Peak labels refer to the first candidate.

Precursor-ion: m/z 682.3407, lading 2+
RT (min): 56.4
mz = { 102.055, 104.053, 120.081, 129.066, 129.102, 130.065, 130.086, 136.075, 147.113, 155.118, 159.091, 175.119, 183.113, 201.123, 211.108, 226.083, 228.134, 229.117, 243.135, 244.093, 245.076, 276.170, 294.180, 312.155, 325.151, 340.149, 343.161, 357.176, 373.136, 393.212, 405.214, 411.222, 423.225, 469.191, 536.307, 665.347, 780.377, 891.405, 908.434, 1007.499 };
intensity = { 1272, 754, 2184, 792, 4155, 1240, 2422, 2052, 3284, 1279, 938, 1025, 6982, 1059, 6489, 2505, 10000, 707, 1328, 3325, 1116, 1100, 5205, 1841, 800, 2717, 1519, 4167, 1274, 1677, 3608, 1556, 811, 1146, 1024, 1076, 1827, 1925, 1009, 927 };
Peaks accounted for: y1 147.113 | y2 294.180 | y3 423.225 | y4 536.307 | y5 665.347 | y6 780.377 | y7 908.434 | y8 1007.499 | b2 228.134 | b3 357.176 | y1-H2O 129.102 | y1-NH3 130.086 | y2-H2O 276.170 | y3-H2O 405.214 | y7-NH3 891.405 | b2-NH3 211.108 | b3-NH3 340.149 | EV-CO internal 201.123 | NE-H2O internal 226.083 | EV internal 229.117 | EI internal 243.135 | NE internal 244.093 | DE internal 245.076 | NEV-H2O internal 325.151 | NEV internal 343.161 | QDE internal 373.136 | E immonium 102.055 | F immonium 120.081
Sequence: LNEVQDEIEFK
Probability: 0.99
Modified residues: none | Formula: C60H94N14O22 | Theoretical neutral mass: 1362.6667 Da | Explained intensity: 76% | Cleavages seen: 9 of 10 | From protein: Coproporphyrin III ferrochelatase (hemH, A0A0B6AHE3) | Species: Priestia megaterium

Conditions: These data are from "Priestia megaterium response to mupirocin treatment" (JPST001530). Species sampled: Priestia megaterium NBRC 15308 = ATCC 14581. Sample details: strain: NBRC 15308 (ATCC 14581). The enzyme used for digestion was trypsin. Instrument = Q Exactive.